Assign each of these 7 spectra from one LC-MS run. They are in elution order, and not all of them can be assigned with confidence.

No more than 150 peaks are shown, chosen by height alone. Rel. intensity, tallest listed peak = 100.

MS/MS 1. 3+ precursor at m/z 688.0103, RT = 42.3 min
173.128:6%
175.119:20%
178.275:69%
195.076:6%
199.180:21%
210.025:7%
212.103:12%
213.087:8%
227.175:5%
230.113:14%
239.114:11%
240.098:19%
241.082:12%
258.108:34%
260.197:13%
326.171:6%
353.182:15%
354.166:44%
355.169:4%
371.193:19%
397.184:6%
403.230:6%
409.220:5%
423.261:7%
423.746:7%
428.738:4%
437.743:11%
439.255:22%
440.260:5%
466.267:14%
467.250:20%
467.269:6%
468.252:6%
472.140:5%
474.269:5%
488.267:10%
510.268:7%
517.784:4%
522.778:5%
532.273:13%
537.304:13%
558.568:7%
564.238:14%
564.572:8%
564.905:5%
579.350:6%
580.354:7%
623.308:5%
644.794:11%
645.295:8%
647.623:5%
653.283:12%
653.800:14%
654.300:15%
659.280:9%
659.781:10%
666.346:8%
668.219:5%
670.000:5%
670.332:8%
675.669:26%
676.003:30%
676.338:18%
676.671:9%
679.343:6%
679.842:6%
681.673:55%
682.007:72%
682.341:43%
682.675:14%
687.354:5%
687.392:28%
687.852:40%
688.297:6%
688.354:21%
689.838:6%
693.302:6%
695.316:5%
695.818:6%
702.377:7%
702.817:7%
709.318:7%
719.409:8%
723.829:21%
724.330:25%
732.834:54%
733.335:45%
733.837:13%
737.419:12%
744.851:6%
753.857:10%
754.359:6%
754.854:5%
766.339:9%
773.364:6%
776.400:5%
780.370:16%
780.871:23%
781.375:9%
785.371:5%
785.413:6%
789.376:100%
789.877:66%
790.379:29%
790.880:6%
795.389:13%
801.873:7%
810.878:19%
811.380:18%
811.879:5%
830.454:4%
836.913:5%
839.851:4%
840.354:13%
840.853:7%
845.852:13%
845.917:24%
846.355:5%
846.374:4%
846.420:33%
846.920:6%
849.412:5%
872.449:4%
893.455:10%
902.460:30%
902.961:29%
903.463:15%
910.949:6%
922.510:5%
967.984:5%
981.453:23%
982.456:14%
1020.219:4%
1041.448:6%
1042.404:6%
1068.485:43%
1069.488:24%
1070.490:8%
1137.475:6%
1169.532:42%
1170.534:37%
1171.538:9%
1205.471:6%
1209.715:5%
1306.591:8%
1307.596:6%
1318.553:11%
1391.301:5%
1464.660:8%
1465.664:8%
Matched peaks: 260.197: y2 +LK | 423.261: y3 +Y | 537.304: y4 +N | 666.346: y5 +E | 795.389: y6 +E | 981.453: y8 +GE | 1068.485: y9 +S | 1169.532: y10 +T | 1306.591: y11 +H | 653.800: y11(2+) | 1464.660: y13 +GT | 732.834: y13(2+) | 789.376: y14(2+) +I | 845.917: y15(2+) +I | 902.460: y16(2+) +L | 258.108: b2 +QE | 371.193: b3 +L | 644.794: y11-H2O(2+) | 695.316: y12-H2O(2+) | 723.829: y13-H2O(2+) | 780.370: y14-H2O(2+) | 836.913: y15-H2O(2+) | 893.455: y16-H2O(2+) | 240.098: b2-H2O | 241.082: b2-NH3 | 353.182: b3-H2O | 354.166: b3-NH3 | 466.267: b4-H2O | 467.250: b4-NH3 | 579.350: b5-H2O | 737.419: b7-H2O | 437.743: b8-H2O(2+) | 488.267: b9-H2O(2+) | 532.273: b10-NH3(2+) | 753.857: b14-H2O(2+) | 810.878: b15-H2O(2+) | 230.113: a2 | 681.673: prec-H2O(3+) | 199.180: internal LI-CO | 227.175: internal LI | 239.114: internal TH | 397.184: internal GTHT | 409.220: internal IGTH | 355.169: b3-NH3 13C | 467.269: b4-H2O 13C | 468.252: b4-NH3 13C | 580.354: b5-H2O 13C | 645.295: y11-H2O(2+) 13C | 654.300: y11(2+) 13C | 682.007: prec-H2O(3+) 13C | 682.341: prec-H2O(3+) 13C2 | 682.675: prec-H2O(3+) 13C3 | 695.818: y12-H2O(2+) 13C | 724.330: y13-H2O(2+) 13C | 733.335: y13(2+) 13C | 733.837: y13(2+) 13C2 | 754.359: b14-H2O(2+) 13C | 754.854: b14-H2O(2+) 13C2 | 780.871: y14-H2O(2+) 13C | 781.375: y14-H2O(2+) 13C2 | 789.877: y14(2+) 13C | 790.379: y14(2+) 13C2 | 790.880: y14(2+) 13C3 | 811.380: b15-H2O(2+) 13C | 811.879: b15-H2O(2+) 13C2 | 846.420: y15(2+) 13C | 846.920: y15(2+) 13C2 | 902.961: y16(2+) 13C | 903.463: y16(2+) 13C2 | 982.456: y8 13C | 1069.488: y9 13C | 1070.490: y9 13C2 | 1170.534: y10 13C | 1171.538: y10 13C2 | 1307.596: y11 13C | 1465.664: y13 13C
Proposed peptides: {"QELIIGTHTSGEEENYLK with an M+1 precursor": "99%"}
Modifications: none; From protein: Histone acetyltransferase type B subunit 2 (HAT2, P39984)

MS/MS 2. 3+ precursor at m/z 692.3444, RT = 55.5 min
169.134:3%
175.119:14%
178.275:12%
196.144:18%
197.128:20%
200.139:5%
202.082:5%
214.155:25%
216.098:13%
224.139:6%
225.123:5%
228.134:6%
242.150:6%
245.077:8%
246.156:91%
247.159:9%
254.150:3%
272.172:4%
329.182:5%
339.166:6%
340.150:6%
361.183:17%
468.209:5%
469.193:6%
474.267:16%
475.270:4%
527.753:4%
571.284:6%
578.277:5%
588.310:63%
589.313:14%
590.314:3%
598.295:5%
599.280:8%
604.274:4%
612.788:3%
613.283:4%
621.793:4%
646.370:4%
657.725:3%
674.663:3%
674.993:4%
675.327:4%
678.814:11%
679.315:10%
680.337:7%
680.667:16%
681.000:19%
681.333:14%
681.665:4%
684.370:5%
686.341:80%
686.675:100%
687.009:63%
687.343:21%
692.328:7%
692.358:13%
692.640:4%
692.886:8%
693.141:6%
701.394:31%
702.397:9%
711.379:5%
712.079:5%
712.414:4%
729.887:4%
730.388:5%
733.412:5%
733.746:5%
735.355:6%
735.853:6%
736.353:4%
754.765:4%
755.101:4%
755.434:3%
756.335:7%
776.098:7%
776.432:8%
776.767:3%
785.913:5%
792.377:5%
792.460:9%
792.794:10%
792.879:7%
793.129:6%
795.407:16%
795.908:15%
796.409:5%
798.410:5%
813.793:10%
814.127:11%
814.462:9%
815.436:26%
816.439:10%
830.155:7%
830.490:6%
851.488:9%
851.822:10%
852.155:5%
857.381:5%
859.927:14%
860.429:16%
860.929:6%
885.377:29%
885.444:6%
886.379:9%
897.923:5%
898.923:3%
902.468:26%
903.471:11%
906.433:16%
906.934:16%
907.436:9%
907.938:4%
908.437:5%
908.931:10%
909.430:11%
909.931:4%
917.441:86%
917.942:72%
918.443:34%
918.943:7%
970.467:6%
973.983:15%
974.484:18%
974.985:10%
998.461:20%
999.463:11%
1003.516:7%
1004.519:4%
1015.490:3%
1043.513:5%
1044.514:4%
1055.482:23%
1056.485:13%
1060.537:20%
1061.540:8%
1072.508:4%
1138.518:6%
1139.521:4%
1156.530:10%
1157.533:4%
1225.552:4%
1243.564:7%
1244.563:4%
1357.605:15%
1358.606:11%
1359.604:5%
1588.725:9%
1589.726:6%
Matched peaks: 175.119: y1 +R | 246.156: y2 +A | 361.183: y3 +D | 474.267: y4 +L | 588.310: y5 +N | 701.394: y6 +L | 815.436: y7 +N | 902.468: y8 +S | 1003.516: y9 +T | 1060.537: y10 +G | 729.887: y13(2+) +REL | 795.407: y14(2+) +M | 859.927: y15(2+) +E | 917.441: y16(2+) +N(deam) | 973.983: y17(2+) +L | 242.150: b2 +QL | 1015.490: b8 | 1072.508: b9 +G | 571.284: y5-NH3 | 684.370: y6-NH3 | 798.410: y7-NH3 | 885.444: y8-NH3 | 1043.513: y10-NH3 | 908.931: y16-NH3(2+) | 224.139: b2-H2O | 225.123: b2-NH3 | 339.166: b3-H2O | 340.150: b3-NH3 | 468.209: b4-H2O | 469.193: b4-NH3 | 756.335: b6-NH3 | 885.377: b7-NH3 | 998.461: b8-NH3 | 1055.482: b9-NH3 | 527.753: b9-H2O(2+) | 1156.530: b10-NH3 | 578.277: b10-H2O(2+) | 1243.564: b11-NH3 | 621.793: b11-H2O(2+) | 1357.605: b12-NH3 | 678.814: b12-H2O(2+) | 735.355: b13-H2O(2+) | 735.853: b13-NH3(2+) | 792.377: b14-H2O(2+) | 906.433: b16-H2O(2+) | 214.155: a2 | 329.182: a3 | 1044.514: a9 | 686.341: prec-H2O(3+) | 200.139: internal NL-CO | 202.082: internal SN | 228.134: internal NL | 245.077: internal N(deam)E | 247.159: y2 13C | 475.270: y4 13C | 589.313: y5 13C | 590.314: y5 13C2 | 679.315: b12-H2O(2+) 13C | 686.675: prec-H2O(3+) 13C | 687.009: prec-H2O(3+) 13C2 | 687.343: prec-H2O(3+) 13C3 | 702.397: y6 13C | 730.388: y13(2+) 13C | 736.353: b13-NH3(2+) 13C | 792.879: b14-H2O(2+) 13C | 795.908: y14(2+) 13C | 796.409: y14(2+) 13C2 | 816.439: y7 13C | 860.429: y15(2+) 13C | 860.929: y15(2+) 13C2 | 886.379: b7-NH3 13C | 903.471: y8 13C | 906.934: b16-H2O(2+) 13C | 907.436: b16-H2O(2+) 13C2 | 907.938: b16-H2O(2+) 13C3 | 909.430: y16-NH3(2+) 13C | 909.931: y16-NH3(2+) 13C2 | 917.942: y16(2+) 13C | 918.443: y16(2+) 13C2 | 918.943: y16(2+) 13C3 | 974.484: y17(2+) 13C | 974.985: y17(2+) 13C2 | 999.463: b8-NH3 13C | 1004.519: y9 13C | 1056.485: b9-NH3 13C | 1061.540: y10 13C | 1157.533: b10-NH3 13C | 1244.563: b11-NH3 13C | 1358.606: b12-NH3 13C | 1359.604: b12-NH3 13C2
Proposed peptides: {"QLN(deam)EMRELGTSNLNLDAR": "99%"}
Modifications: deamidation on N3; From protein: DNA replication licensing factor MCM4 (MCM4, P30665)

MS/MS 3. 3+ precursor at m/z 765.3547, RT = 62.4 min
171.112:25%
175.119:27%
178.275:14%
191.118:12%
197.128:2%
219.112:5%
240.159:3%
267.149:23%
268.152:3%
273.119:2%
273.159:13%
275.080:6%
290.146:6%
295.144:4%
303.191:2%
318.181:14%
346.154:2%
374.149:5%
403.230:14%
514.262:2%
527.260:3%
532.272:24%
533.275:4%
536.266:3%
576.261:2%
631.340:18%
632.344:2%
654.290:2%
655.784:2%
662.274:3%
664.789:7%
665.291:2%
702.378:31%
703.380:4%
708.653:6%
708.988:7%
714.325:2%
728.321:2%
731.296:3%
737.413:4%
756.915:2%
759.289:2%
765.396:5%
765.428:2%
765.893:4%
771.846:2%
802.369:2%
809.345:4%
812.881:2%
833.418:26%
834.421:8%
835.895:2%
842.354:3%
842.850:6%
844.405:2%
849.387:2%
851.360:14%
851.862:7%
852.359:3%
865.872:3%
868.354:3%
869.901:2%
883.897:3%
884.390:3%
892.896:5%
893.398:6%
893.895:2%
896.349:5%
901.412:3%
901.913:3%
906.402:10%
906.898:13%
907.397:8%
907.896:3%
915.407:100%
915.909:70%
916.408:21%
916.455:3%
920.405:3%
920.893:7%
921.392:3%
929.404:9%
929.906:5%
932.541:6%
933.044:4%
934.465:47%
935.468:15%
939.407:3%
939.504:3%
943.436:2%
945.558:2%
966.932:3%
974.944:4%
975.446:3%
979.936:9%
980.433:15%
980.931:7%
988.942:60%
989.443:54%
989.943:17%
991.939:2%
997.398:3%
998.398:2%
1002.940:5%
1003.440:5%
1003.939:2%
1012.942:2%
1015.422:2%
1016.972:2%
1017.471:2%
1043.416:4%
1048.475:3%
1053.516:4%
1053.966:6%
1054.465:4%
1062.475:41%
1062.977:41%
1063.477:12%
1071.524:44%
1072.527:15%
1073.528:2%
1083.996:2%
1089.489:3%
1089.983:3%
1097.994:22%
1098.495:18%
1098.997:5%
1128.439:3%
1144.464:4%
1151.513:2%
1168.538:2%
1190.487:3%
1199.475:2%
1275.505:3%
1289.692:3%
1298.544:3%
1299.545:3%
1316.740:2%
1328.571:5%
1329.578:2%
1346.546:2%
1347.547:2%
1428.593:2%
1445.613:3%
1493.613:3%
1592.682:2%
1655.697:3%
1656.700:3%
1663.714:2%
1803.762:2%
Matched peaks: 175.119: y1 +R | 290.146: y2 +D | 403.230: y3 +I | 532.272: y4 +E | 631.340: y5 +V | 702.378: y6 +A | 833.418: y7 +M | 934.465: y8 +T | 1071.524: y9 +H | 536.266: y9(2+) | 1168.538: y10 +D(-h2o) | 1328.571: y11 +C(cam) | 664.789: y11(2+) | 714.325: y12(2+) +V | 851.360: y14(2+) +C(cam)N | 915.407: y15(2+) +K | 988.942: y16(2+) +F | 1062.475: y17(2+) +F | 708.653: y17(3+) | 1097.994: y18(2+) +A | 171.112: b2 +VA | 318.181: b3 +F | 1592.682: b13 | 1663.714: b14 +A | 273.119: y2-NH3 | 514.262: y4-H2O | 916.455: y8-H2O | 1053.516: y9-H2O | 527.260: y9-H2O(2+) | 1151.513: y10-NH3 | 576.261: y10-NH3(2+) | 655.784: y11-H2O(2+) | 842.354: y14-H2O(2+) | 842.850: y14-NH3(2+) | 906.402: y15-H2O(2+) | 906.898: y15-NH3(2+) | 979.936: y16-H2O(2+) | 980.433: y16-NH3(2+) | 1053.966: y17-NH3(2+) | 1089.489: y18-NH3(2+) | 191.118: internal AF-CO | 219.112: internal AF | 267.149: internal FF-CO | 275.080: internal C(cam)N | 295.144: internal FF | 374.149: internal C(cam)NV | 268.152: internal FF-CO 13C | 533.275: y4 13C | 632.344: y5 13C | 665.291: y11(2+) 13C | 703.380: y6 13C | 708.988: y17(3+) 13C | 834.421: y7 13C | 851.862: y14(2+) 13C | 852.359: y14(2+) 13C2 | 907.397: y15-NH3(2+) 13C | 907.896: y15-NH3(2+) 13C2 | 915.909: y15(2+) 13C | 916.408: y15(2+) 13C2 | 935.468: y8 13C | 980.931: y16-NH3(2+) 13C | 989.443: y16(2+) 13C | 989.943: y16(2+) 13C2 | 1054.465: y17-NH3(2+) 13C | 1062.977: y17(2+) 13C | 1063.477: y17(2+) 13C2 | 1072.527: y9 13C | 1073.528: y9 13C2 | 1089.983: y18-NH3(2+) 13C | 1098.495: y18(2+) 13C | 1098.997: y18(2+) 13C2 | 1329.578: y11 13C
Proposed peptides: {"VAFFKC(cam)NVC(cam)D(-h2o)HTMAVEIDR": "85%"}
Modifications: carbamidomethylation on C6, carbamidomethylation on C9 and dehydration on D10; From protein: DNA replication licensing factor MCM4 (MCM4, P30665)

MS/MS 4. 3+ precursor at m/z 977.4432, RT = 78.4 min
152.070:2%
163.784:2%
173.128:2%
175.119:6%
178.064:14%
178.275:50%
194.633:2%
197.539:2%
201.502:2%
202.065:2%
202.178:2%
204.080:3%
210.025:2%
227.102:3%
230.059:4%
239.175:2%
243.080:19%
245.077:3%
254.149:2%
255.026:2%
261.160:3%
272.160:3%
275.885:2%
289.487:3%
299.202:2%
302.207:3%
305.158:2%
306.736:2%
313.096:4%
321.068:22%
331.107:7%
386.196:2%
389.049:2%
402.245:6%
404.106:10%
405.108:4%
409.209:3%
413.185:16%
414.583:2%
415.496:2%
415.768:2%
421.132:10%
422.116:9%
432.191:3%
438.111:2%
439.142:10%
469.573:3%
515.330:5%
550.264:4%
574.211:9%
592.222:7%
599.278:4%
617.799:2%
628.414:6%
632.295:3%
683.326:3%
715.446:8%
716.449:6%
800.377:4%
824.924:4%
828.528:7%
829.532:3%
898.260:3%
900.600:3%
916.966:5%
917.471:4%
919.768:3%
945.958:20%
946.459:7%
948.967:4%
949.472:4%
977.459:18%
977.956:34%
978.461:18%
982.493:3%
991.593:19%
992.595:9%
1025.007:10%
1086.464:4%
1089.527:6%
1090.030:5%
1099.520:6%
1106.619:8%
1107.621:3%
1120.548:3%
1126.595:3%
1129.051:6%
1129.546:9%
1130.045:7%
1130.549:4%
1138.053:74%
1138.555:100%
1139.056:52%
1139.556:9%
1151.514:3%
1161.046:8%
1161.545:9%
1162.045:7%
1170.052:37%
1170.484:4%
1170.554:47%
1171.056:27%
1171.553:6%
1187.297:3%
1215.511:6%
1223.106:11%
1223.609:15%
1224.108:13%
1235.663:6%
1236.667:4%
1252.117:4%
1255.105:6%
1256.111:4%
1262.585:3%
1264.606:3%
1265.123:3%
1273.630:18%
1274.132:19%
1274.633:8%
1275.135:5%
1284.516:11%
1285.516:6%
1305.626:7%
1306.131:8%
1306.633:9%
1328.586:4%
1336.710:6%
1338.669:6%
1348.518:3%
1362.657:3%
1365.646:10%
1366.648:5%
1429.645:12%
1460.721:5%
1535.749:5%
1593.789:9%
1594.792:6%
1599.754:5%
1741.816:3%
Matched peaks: 175.119: y1 +R | 402.245: y3 +LN | 515.330: y4 +I | 628.414: y5 +L | 715.446: y6 +S | 828.528: y7 +L | 991.593: y8 +Y | 1106.619: y9 +D | 1235.663: y10 +E | 1336.710: y11 +T | 1593.789: y13 +PC(cam) | 948.967: y15(2+) +RM(ox) | 1170.052: y19(2+) | 1255.105: y20(2+) +K(ac) | 1305.626: y21(2+) +T | 321.068: b2 +C(cam)C(cam) | 422.116: b3 +T | 592.222: b4 +K(ac) | 916.966: y15-CH4SO(2+) | 1138.053: y19-CH4SO(2+) | 1161.046: y19-H2O(2+) | 1223.106: y20-CH4SO(2+) | 1273.630: y21-CH4SO(2+) | 404.106: b3-H2O | 574.211: b4-H2O | 432.191: internal C(cam)TK(ac) | 599.278: internal PESER | 405.108: b3-H2O 13C | 716.449: y6 13C | 829.532: y7 13C | 917.471: y15-CH4SO(2+) 13C | 949.472: y15(2+) 13C | 992.595: y8 13C | 1107.621: y9 13C | 1138.555: y19-CH4SO(2+) 13C | 1139.056: y19-CH4SO(2+) 13C2 | 1139.556: y19-CH4SO(2+) 13C3 | 1161.545: y19-H2O(2+) 13C | 1162.045: y19-H2O(2+) 13C2 | 1170.554: y19(2+) 13C | 1171.056: y19(2+) 13C2 | 1171.553: y19(2+) 13C3 | 1223.609: y20-CH4SO(2+) 13C | 1224.108: y20-CH4SO(2+) 13C2 | 1236.667: y10 13C | 1274.132: y21-CH4SO(2+) 13C | 1274.633: y21-CH4SO(2+) 13C2 | 1275.135: y21-CH4SO(2+) 13C3 | 1306.131: y21(2+) 13C | 1306.633: y21(2+) 13C2 | 1594.792: y13 13C
Proposed peptides: {"C(cam)C(cam)TK(ac)PESERM(ox)PC(cam)TEDYLSLILNR": "90%"}
Modifications: carbamidomethylation on C1, carbamidomethylation on C2, acetylation on K4, oxidation on M10 and carbamidomethylation on C12; From protein: Albumin (ALB, P02769)

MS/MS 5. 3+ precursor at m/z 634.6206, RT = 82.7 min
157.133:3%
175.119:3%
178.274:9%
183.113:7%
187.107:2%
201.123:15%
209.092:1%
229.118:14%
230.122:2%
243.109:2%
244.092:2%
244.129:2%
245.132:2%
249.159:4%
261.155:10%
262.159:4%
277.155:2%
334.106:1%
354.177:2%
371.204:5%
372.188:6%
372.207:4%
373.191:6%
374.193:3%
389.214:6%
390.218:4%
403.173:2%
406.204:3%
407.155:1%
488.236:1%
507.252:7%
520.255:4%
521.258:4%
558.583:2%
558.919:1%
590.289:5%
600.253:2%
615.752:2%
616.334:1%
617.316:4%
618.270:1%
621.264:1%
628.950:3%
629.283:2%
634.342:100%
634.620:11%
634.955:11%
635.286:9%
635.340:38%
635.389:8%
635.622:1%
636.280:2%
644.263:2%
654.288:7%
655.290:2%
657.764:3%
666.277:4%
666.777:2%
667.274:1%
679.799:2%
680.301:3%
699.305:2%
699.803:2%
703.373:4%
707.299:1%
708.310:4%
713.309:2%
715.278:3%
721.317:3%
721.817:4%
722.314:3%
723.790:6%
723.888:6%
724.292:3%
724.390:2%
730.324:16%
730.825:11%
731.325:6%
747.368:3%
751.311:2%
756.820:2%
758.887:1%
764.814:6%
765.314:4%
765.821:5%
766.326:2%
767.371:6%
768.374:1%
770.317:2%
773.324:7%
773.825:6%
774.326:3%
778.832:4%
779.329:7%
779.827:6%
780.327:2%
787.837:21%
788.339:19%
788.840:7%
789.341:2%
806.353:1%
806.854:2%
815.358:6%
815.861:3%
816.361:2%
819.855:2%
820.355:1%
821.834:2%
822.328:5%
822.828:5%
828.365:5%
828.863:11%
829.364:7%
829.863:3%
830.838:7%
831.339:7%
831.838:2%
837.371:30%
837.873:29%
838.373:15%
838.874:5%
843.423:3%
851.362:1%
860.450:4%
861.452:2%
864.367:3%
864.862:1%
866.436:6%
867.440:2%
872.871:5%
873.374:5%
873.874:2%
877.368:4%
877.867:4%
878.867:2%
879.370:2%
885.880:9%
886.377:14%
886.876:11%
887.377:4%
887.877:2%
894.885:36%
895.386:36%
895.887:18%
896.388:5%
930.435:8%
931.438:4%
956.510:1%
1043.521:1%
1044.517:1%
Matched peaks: 261.155: y2 +NK | 389.214: y3 +Q | 520.255: y4 +M | 636.280: y10(2+) | 679.799: y11(2+) +S | 730.324: y12(2+) +T | 787.837: y13(2+) +D | 837.371: y14(2+) +V | 558.583: y14(3+) | 894.885: y15(2+) +D | 229.118: b2 +LD | 244.129: y2-NH3 | 371.204: y3-H2O | 372.188: y3-NH3 | 721.317: y12-H2O(2+) | 721.817: y12-NH3(2+) | 778.832: y13-H2O(2+) | 779.329: y13-NH3(2+) | 828.365: y14-H2O(2+) | 828.863: y14-NH3(2+) | 885.880: y15-H2O(2+) | 886.377: y15-NH3(2+) | 201.123: a2 | 628.950: prec-NH3(3+) | 634.620: prec(3+) | 243.109: internal QN | 245.132: internal LM | 373.191: internal LMQ | 230.122: b2 13C | 262.159: y2 13C | 374.193: internal LMQ 13C | 558.919: y14(3+) 13C | 629.283: prec-NH3(3+) 13C | 634.955: prec(3+) 13C | 635.286: prec(3+) 13C2 | 635.622: prec(3+) 13C3 | 680.301: y11(2+) 13C | 722.314: y12-NH3(2+) 13C | 730.825: y12(2+) 13C | 731.325: y12(2+) 13C2 | 779.827: y13-NH3(2+) 13C | 780.327: y13-NH3(2+) 13C2 | 788.339: y13(2+) 13C | 788.840: y13(2+) 13C2 | 789.341: y13(2+) 13C3 | 829.364: y14-NH3(2+) 13C | 829.863: y14-NH3(2+) 13C2 | 837.873: y14(2+) 13C | 838.373: y14(2+) 13C2 | 838.874: y14(2+) 13C3 | 886.876: y15-NH3(2+) 13C | 887.377: y15-NH3(2+) 13C2 | 887.877: y15-NH3(2+) 13C3 | 895.386: y15(2+) 13C | 895.887: y15(2+) 13C2 | 896.388: y15(2+) 13C3
Proposed peptides: {"LDVDTSTIEQELMQNK plus a calcium ion in place of two protons (+37.947 Da), site not determined": "90%"}
From protein: DNA replication licensing factor MCM4 (MCM4, P30665)

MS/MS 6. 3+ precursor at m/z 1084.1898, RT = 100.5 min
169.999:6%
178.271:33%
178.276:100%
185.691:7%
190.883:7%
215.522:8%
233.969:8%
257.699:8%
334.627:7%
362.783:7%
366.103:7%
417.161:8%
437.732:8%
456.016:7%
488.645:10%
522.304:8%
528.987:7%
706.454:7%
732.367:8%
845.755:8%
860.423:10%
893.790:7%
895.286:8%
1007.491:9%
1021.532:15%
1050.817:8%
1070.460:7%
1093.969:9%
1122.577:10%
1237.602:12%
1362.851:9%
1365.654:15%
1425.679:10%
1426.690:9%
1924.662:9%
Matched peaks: 1021.532: y8 | 1122.577: y9 +T | 1237.602: y10 +D | 1425.679: y12 +ST | 732.367: b6 | 860.423: b7 +Q | 1007.491: b8 +F | 1426.690: y12 13C
Proposed peptides: {"VREAFEQFLEDFSVQSTDTGEVEK(ac)VYR": "35%"}

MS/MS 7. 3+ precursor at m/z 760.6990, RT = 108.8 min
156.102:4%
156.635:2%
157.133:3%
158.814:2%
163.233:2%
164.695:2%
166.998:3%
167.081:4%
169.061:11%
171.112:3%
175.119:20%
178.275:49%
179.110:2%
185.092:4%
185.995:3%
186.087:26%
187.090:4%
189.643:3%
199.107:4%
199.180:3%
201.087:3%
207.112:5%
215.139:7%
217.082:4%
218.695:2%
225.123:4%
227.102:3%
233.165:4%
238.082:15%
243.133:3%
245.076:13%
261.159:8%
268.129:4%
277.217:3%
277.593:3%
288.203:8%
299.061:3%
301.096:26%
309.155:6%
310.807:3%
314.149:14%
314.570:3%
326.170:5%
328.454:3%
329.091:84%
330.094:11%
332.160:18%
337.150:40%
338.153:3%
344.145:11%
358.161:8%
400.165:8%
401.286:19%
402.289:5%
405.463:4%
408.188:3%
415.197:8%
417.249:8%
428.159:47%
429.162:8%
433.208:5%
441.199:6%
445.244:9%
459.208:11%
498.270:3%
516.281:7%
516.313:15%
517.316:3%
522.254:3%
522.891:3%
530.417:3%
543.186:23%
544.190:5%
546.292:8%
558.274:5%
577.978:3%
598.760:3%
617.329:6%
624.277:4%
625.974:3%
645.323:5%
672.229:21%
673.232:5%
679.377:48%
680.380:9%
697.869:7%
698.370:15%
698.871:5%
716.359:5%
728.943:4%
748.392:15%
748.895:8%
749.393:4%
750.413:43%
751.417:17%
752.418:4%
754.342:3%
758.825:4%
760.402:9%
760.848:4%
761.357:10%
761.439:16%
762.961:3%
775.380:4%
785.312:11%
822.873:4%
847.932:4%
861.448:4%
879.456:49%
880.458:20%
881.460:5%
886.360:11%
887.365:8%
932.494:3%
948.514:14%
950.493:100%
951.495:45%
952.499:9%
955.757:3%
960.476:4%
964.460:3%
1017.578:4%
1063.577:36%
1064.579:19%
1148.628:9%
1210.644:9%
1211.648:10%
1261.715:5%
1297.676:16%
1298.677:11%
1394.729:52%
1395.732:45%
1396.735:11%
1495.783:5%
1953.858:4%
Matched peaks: 175.119: y1 +R | 288.203: y2 +L | 401.286: y3 +L | 516.313: y4 +D | 679.377: y5 +Y | 750.413: y6 +A | 879.456: y7 +E | 950.493: y8 +A | 1063.577: y9 +I | 1210.644: y10 +F | 1297.676: y11 +S | 1394.729: y12 +P | 697.869: y12(2+) | 1495.783: y13 +T | 748.392: y13(2+) | 169.061: b2 +AN(-nh3) | 329.091: b3 +C(cam) | 428.159: b4 +V | 543.186: b5 +D | 672.229: b6 +E | 785.312: b7 +I | 886.360: b8 +T | 861.448: y7-H2O | 301.096: a3 | 400.165: a4 | 167.081: internal PS-H2O | 171.112: internal TP-CO | 185.092: internal PS | 199.107: internal TP | 201.087: internal AE | 215.139: internal IT | 217.082: internal DE-CO | 225.123: internal EI-H2O | 233.165: internal FI-CO | 243.133: internal EI | 245.076: internal DE | 261.159: internal FI | 314.149: internal PSF-H2O | 332.160: internal PSF | 344.145: internal VDE | 358.161: internal DEI | 433.208: internal TPSF | 445.244: internal PSFI | 459.208: internal DEIT | 516.281: internal PSFIA | 645.323: internal PSFIAE | 330.094: b3 13C | 402.289: y3 13C | 429.162: b4 13C | 517.316: y4 13C | 544.190: b5 13C | 673.232: b6 13C | 680.380: y5 13C | 748.895: y13(2+) 13C | 749.393: y13(2+) 13C2 | 751.417: y6 13C | 752.418: y6 13C2 | 880.458: y7 13C | 881.460: y7 13C2 | 887.365: b8 13C | 951.495: y8 13C | 952.499: y8 13C2 | 1064.579: y9 13C | 1211.648: y10 13C | 1298.677: y11 13C | 1395.732: y12 13C | 1396.735: y12 13C2
Proposed peptides: {"AN(-nh3)C(cam)VDEITPSFIAEAYDLLR": "70%"}

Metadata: The sample was obtained from Saccharomyces cerevisiae. Experimental condition: run type: fraction series; material: purified MCM2-7 double hexamer-Sld3/Sld7 protein complex; treatment: BS3 crosslinking; dose: 5 mM BS3; extract: tryptic peptides, size exclusion enriched crosslinked peptides; fraction: SEC fraction 9. Protease used: trypsin. The experiment used Orbitrap Fusion Lumos as its mass spectrometer.